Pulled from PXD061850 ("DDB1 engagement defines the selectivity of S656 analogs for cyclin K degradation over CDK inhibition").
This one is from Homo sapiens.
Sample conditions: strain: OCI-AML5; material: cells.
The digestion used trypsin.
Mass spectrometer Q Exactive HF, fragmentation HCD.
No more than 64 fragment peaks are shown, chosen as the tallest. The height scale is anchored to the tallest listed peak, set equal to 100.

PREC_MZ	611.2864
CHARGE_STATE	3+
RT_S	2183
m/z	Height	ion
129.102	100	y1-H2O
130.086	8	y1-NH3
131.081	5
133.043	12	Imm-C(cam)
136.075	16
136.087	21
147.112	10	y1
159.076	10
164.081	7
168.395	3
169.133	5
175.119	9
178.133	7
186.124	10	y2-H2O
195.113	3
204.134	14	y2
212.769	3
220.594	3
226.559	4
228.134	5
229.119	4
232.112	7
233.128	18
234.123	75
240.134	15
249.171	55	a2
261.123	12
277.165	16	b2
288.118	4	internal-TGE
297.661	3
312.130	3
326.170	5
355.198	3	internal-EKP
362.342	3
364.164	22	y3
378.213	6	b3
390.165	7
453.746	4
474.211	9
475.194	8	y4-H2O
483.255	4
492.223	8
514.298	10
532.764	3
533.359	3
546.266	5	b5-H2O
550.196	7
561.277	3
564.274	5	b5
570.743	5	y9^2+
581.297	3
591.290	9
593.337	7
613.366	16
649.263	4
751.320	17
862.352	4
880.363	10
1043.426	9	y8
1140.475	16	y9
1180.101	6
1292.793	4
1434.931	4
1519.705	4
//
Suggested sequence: [Delta:H(2)C(2)]-IHTGEKPFKC[Carbamidomethyl]DEC[Carbamidomethyl]GK - strong
Theoretical neutral mass: 1830.8393 Da; Precursor error: -1.0 ppm; Taxon: Homo sapiens; Neutral mass: 1830.837 Da